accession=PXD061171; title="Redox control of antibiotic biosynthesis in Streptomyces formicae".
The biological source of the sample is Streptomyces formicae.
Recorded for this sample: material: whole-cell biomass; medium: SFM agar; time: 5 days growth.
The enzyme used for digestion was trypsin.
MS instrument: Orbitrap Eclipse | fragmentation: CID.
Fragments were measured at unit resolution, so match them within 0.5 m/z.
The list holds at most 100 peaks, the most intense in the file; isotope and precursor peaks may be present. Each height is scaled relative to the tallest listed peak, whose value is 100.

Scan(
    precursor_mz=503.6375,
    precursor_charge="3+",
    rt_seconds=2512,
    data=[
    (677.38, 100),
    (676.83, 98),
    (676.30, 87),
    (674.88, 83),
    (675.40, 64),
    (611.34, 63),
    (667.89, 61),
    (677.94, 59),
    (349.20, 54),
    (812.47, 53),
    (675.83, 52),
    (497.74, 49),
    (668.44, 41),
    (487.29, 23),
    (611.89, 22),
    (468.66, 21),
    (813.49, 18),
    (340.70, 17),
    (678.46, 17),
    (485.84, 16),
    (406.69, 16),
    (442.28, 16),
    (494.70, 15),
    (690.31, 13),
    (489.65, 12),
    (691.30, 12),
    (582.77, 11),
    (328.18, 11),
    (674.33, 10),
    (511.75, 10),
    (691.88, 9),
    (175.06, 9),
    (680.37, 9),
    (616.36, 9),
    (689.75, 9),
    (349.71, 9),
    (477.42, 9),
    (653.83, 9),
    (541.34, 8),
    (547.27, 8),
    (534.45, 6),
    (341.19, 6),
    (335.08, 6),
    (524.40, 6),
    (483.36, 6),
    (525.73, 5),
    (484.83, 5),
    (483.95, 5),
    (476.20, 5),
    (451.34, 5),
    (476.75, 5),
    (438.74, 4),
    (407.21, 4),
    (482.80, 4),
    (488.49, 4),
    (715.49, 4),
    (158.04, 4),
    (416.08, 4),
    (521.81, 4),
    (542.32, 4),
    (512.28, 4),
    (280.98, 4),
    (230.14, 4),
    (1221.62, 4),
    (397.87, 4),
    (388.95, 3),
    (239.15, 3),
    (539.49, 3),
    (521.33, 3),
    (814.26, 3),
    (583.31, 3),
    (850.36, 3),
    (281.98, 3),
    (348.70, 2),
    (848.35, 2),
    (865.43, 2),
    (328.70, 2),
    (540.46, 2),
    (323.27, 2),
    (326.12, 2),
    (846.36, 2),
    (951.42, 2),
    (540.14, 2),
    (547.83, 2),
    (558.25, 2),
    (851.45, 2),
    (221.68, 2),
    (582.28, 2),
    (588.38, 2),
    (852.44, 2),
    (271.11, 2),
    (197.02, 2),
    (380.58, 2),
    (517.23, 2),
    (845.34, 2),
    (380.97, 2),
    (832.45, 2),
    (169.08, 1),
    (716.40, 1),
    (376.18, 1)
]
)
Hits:
1. [TMTpro]-HVRPVEAAGLR 99%
PTMs: a TMTpro tag on the N-terminus | Elemental formula: C60[13C]7H114N20[15N]2O17 | Theoretical neutral mass: 1507.8908 Da | Error: -0.1 ppm | Share of listed intensity explained: 32% | Cleavages seen: 9 of 10 | Protein: GCN5-related N-acetyltransferase (KY5_7327, A0A291QLM1) | Organism: Streptomyces formicae | Order taken from the database: none
Ions assigned: y1 +R (175.06); y5 (487.29); y6 +E (616.36); y7 +V (715.49); y8 +P (812.47); y8^2 (406.69); y9^2 +R (484.83); y10^2 +V (534.45); b1 +[TMTpro]-H (442.28); b2 +V (541.34); b3^2 +R (349.20); b6^2 +PVE (511.75); b8^2 +AA (582.77); b9 +G (1221.62); b9^2 (611.34); b10^2 +L (667.89); y3-NH3 (328.18); b3-NH3 (680.37); p-H2O^3 (497.74); b2 13C (542.32); y7 13C (716.40); y8 13C (813.49)